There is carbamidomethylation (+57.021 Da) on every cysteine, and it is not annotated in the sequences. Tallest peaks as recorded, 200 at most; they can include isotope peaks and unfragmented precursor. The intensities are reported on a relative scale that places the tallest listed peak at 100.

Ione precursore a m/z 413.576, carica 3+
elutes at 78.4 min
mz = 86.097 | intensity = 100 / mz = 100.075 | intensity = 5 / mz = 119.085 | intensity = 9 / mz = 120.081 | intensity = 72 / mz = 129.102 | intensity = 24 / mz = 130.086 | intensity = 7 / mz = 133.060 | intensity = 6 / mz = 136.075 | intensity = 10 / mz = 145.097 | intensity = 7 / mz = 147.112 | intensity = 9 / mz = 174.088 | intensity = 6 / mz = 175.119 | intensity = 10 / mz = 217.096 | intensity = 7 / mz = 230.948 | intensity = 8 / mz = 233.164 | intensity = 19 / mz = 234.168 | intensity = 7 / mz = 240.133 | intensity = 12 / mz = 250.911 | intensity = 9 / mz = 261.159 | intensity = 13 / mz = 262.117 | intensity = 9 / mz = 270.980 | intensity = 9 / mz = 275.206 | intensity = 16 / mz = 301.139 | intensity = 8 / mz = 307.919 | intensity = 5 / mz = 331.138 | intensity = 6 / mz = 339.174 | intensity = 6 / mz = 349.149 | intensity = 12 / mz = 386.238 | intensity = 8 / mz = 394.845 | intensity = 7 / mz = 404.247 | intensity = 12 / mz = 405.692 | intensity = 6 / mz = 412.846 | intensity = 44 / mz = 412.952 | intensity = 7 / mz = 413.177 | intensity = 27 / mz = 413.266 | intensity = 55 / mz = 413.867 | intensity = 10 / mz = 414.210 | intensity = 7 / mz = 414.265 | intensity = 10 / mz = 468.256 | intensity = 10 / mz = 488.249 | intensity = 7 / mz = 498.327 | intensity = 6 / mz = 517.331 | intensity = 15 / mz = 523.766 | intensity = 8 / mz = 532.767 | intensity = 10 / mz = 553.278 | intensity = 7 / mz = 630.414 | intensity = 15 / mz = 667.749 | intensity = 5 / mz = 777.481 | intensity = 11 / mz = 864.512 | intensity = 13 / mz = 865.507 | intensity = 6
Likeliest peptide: LFNSFLIEKK (prob. 99%)
Source protein: DNA topoisomerase 3 (topB, A0ABM5M4I6)
Location: 525-534
Taxon: Bacillus atrophaeus
Order taken from the database: L1-F2
Fragment assignments:
86.10	Imm-L/I
120.08	Imm-F
129.10	y1-H2O
130.09	y1-NH3
147.11	y1
233.16	a2
234.17	a2 iso1
261.16	b2
262.12	int FN
275.21	y2
331.14	int FNS-H2O
349.15	int FNS
386.24	y3-H2O
404.25	y3
517.33	y4
630.41	y5
777.48	y6
864.51	y7

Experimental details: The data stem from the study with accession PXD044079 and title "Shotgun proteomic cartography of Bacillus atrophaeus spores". Species: Bacillus atrophaeus ATCC 9372. Recorded for this sample: strain: ATCC 9372; material: spores; extract: SDS-PAGE single band, trypsin digest. Digest: trypsin. Instrument for these spectra: Q Exactive HF.